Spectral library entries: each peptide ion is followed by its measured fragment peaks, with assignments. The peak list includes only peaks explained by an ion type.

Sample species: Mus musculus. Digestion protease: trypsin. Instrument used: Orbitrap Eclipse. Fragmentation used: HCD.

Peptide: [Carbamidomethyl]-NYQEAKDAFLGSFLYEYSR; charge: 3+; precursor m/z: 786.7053
120.080 = 884 immonium F
136.075 = 318 immonium Y
158.092 = 45 y1-NH3
172.072 = 43 b1
175.119 = 165 y1
233.165 = 127 internal FL-CO
245.123 = 44 y2-NH3
258.108 = 72 internal QE
261.159 = 46 internal FL
262.151 = 112 y2
265.119 = 44 internal YE-CO
292.129 = 71 internal YQ
293.114 = 76 internal YE
307.140 = 228 a2
329.145 = 85 internal QEA
334.140 = 48 internal DAF
335.136 = 120 b2
408.188 = 65 y3-NH3
425.215 = 295 y3
446.167 = 45 b3-NH3
453.701 = 99 b7++
489.224 = 79 b8++
536.243 = 57 y4-H2O
554.257 = 302 y4
592.237 = 89 b4
663.276 = 58 b5
682.313 = 60 b12-H2O++
717.321 = 1000 y5
774.342 = 220 b6-NH3
830.404 = 607 y6
906.400 = 116 b7
960.418 = 69 b8-NH3
1064.502 = 233 y8
1103.516 = 120 y9-H2O
1104.505 = 63 y9-NH3
1121.526 = 889 y9
1124.505 = 167 b9
1234.613 = 205 y10
1381.675 = 66 y11
1567.745 = 52 y13
Confidence in the match: 85%

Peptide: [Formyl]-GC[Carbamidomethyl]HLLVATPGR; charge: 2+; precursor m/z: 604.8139
86.096 = 231 immonium L/I
110.071 = 383 immonium H
175.119 = 229 y1
312.167 = 206 y3-NH3
329.193 = 245 y3
355.119 = 193 a3
383.113 = 870 b3
430.242 = 148 y4
468.202 = 128 a4
482.290 = 93 y9++
496.197 = 567 b4
501.278 = 414 y5
595.812 = 147 parent-H2O++
600.346 = 561 y6
609.282 = 356 b5
708.350 = 134 b6
713.430 = 1000 y7
826.515 = 477 y8
Confidence in the match: 85%